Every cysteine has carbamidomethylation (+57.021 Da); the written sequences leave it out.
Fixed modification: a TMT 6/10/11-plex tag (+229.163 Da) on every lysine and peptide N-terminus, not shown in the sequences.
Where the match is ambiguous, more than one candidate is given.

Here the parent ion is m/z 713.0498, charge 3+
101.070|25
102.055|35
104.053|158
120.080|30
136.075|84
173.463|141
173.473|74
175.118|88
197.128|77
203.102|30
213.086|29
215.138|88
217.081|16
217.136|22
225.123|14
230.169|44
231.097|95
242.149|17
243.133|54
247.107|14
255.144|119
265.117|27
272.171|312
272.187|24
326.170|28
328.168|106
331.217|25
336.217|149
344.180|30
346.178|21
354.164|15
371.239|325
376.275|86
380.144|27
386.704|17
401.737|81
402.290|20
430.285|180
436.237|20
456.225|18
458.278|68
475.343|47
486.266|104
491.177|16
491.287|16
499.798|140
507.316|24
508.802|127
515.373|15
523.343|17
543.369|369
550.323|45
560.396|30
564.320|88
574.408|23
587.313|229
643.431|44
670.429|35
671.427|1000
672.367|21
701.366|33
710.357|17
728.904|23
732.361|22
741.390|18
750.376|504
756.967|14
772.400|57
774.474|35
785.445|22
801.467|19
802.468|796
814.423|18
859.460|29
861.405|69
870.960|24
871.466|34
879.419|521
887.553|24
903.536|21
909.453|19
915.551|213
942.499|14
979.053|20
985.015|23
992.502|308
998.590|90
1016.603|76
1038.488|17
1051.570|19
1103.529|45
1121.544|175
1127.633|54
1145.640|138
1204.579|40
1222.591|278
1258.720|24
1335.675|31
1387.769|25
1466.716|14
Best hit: TVIQMLTELEYTDVPR
Assignment confidence: 99%
Alternative assignments: none in contention
Molecular formula: C92[13C]4H158N21[15N]O30S
Calculated monoisotopic mass: 2136.1339 Da
Error: -3.0 ppm
Matched intensity: 80%
Bonds covered: 15 of 15
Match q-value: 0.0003
From protein: Serine/threonine-protein kinase TOR (CTHT_0046380, G0S9M0)
Observed mass: 2136.128 Da
Explained peaks: 671.427 [b(4)+], 802.468 [b(5)+], 879.419 [y(7)+], 750.376 [y(6)+], 543.369 [b(3)+], 371.239 [y(3)+], 272.171 [y(2)+], 992.502 [y(8)+], 1222.591 [y(10)+], 587.313 [y(5)+], 915.551 [b(6)+], 430.285 [b(2)+], 1121.544 [y(9)+], 104.053 [imm M], 1145.640 [b(8)+], 255.144 [y(2)-NH3+], 328.168 [internal MLT-H2O], 486.266 [y(4)+], 231.097 [internal TE], 998.590 [b(7)-H2O+], 215.138 [internal LT], 175.118 [y(1)+], 136.075 [imm Y], 197.128 [internal VP], 1016.603 [b(7)+], 861.405 [y(7)-H2O+], 1127.633 [b(8)-H2O+], 243.133 [internal EL], 1103.529 [y(9)-H2O+], 230.169 [tag ion], 643.431 [a(4)+], 1204.579 [y(10)-H2O+], 102.055 [imm E], 774.474 [a(5)+], 1335.675 [y(11)+], 203.102 [internal TE-CO], 344.180 [internal LTE], 213.086 [internal TE-H2O], 326.170 [internal LTE-H2O], 265.117 [internal YT], 380.144 [internal YTD], 1387.769 [b(10)+], 101.070 [imm Q], 331.217 [b(1)+], 887.553 [a(6)+], 1258.720 [b(9)+], 785.445 [b(5)-NH3+], 732.361 [y(6)-H2O+], 346.178 [internal MLT], 402.290 [a(2)+], 242.149 [internal IQ], 217.081 [internal TD], 515.373 [a(3)+], 225.123 [internal EL-H2O], 247.107 [internal YT-H2O], 1466.716 [y(12)+]

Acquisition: In terms of species, the sample is from Thermochaetoides thermophila. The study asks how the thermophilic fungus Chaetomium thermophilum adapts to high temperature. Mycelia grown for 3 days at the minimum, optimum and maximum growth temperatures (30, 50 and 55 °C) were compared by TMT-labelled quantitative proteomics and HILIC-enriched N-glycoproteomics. Recorded for this sample: strain: CGMCC 3.17990; material: mycelium; medium: CCM medium; time: 3 days growth; temperature: 30, 50 and 55 °C mixed in one TMT set; fraction: 6. Protein cleavage by trypsin. Acquisition details: instrument Q Exactive Plus, fragmentation HCD.